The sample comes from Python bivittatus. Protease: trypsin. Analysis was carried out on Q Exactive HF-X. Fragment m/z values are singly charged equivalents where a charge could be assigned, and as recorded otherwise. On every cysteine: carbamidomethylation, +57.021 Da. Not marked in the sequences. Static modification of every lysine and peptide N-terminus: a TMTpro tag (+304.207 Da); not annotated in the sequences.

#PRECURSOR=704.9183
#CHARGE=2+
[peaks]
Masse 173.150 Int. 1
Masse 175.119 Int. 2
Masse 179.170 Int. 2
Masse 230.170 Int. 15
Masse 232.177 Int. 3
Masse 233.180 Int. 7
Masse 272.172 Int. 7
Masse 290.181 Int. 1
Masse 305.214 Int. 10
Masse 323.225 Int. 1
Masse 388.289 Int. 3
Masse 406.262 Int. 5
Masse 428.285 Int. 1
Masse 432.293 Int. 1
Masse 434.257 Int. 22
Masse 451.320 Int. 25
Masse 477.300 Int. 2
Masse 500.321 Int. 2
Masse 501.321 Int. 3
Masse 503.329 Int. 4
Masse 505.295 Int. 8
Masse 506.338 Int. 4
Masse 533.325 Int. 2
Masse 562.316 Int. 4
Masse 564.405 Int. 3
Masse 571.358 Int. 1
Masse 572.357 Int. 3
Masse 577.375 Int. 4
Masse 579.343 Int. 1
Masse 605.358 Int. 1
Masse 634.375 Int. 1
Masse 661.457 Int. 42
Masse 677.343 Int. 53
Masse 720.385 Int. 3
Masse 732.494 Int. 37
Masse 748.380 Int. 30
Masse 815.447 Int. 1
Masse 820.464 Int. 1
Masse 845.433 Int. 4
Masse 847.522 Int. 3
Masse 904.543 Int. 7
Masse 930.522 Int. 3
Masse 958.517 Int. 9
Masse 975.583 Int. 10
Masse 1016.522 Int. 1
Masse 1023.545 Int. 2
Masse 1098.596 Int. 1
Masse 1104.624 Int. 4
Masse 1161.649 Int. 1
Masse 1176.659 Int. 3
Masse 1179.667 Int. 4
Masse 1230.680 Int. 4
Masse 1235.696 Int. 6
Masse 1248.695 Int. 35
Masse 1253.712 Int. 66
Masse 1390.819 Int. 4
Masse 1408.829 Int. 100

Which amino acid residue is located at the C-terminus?
Lysine, i.e. K.

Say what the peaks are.
y1 +K (451.320), y2 +L (564.405), y3 +P (661.457), y4 +A (732.494), y5 +D (847.522), y6 +G (904.543), y7 +A (975.583), b1 +E (434.257), b2 +A (505.295), b3 +G (562.316), b4 +D (677.343), b5 +A (748.380), b6 +P (845.433), b7 +L (958.517), a1 (406.262), a2 (477.300), a5 (720.385), a7 (930.522), p (1408.829), intact tag (305.214)

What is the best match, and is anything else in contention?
{"EAGDAPLK": "99%"}

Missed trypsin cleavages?
None were missed.